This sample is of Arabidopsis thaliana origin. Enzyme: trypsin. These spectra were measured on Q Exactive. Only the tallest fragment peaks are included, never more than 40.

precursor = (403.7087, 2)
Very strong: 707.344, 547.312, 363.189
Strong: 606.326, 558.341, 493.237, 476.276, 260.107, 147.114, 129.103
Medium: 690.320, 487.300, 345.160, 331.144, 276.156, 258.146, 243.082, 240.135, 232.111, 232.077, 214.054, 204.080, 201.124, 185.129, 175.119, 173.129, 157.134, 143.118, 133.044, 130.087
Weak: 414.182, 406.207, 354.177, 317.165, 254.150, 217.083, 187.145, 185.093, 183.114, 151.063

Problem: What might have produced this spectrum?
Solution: VC[Carbamidomethyl]AISEK 99%

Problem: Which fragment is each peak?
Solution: y6+ (707.34), y5+ (547.31), y3+ (363.19), y4+ (476.28), y1+ (147.11), y1-H2O+ (129.10), b2+ (260.11), int C[Carbamidomethyl]AI (345.16), int C[Carbamidomethyl]A (232.08), a2+ (232.11), y2-H2O+ (258.15), y1-NH3+ (130.09), int IS-CO (173.13), int IS (201.12), int C[Carbamidomethyl]A-CO (204.08), y2+ (276.16), y6-NH3+ (690.32), int AI-CO (157.13), int AI (185.13), Imm-C(cam) (133.04), b3+ (331.14), y6++ (354.18), int SE (217.08), int IS-H2O (183.11)